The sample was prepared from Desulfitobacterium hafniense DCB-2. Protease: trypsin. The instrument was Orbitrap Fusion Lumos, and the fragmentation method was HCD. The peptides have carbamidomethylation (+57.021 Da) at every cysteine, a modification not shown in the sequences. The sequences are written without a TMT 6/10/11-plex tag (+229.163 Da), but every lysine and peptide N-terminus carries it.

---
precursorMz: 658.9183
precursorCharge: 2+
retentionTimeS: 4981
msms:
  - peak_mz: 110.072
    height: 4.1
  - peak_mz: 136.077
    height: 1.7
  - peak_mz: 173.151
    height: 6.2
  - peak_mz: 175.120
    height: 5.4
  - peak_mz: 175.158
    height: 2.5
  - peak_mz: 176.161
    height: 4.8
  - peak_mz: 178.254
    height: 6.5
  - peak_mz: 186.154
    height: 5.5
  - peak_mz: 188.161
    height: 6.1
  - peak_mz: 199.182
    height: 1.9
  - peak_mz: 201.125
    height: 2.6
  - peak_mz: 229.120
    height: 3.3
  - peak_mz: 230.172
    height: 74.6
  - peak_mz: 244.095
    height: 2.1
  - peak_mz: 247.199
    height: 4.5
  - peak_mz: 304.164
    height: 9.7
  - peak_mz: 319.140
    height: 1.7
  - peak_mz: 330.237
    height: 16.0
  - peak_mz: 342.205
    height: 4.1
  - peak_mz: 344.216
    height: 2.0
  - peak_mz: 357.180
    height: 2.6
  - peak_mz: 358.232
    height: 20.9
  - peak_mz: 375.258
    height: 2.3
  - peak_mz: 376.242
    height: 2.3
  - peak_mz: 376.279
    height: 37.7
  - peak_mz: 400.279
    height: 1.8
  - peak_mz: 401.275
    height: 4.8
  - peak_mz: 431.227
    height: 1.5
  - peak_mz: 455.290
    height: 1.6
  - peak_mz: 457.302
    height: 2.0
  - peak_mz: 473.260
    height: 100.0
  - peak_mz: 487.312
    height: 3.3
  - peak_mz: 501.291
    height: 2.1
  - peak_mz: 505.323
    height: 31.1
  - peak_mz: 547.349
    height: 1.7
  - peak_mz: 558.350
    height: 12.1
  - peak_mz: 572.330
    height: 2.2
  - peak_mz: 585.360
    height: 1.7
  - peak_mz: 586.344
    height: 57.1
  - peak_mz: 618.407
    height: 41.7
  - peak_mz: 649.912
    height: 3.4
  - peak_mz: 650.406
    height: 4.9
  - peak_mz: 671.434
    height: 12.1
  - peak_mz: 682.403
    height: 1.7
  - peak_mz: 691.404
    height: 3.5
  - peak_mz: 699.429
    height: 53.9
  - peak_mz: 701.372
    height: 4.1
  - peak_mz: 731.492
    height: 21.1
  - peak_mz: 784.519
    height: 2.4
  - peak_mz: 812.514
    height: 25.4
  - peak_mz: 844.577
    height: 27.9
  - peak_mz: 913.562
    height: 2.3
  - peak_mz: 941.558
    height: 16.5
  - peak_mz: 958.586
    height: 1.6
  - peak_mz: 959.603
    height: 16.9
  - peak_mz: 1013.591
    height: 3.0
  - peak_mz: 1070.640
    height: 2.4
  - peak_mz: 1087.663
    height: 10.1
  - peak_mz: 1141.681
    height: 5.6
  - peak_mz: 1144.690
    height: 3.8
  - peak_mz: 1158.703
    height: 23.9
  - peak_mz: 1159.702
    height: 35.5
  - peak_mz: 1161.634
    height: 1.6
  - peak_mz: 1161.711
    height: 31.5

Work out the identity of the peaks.
m/z 376.279: y1
m/z 505.323: y2
m/z 618.407: y3
m/z 731.492: y4
m/z 844.577: y5
m/z 959.603: y6
m/z 358.232: b1
m/z 473.260: b2
m/z 586.344: b3
m/z 699.429: b4
m/z 812.514: b5
m/z 941.558: b6
m/z 487.312: y2-H2O
m/z 682.403: b4-NH3
m/z 330.237: a1
m/z 558.350: a3
m/z 671.434: a4
m/z 784.519: a5
m/z 913.562: a6
m/z 649.912: precursor-H2O²⁺
m/z 650.406: precursor-NH3²⁺
m/z 201.125: int. DL-CO
m/z 229.120: int. DL
m/z 342.205: int. DLI
m/z 455.290: int. DLII
m/z 230.172: intact tag

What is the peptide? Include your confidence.
QDLIIEK (99%)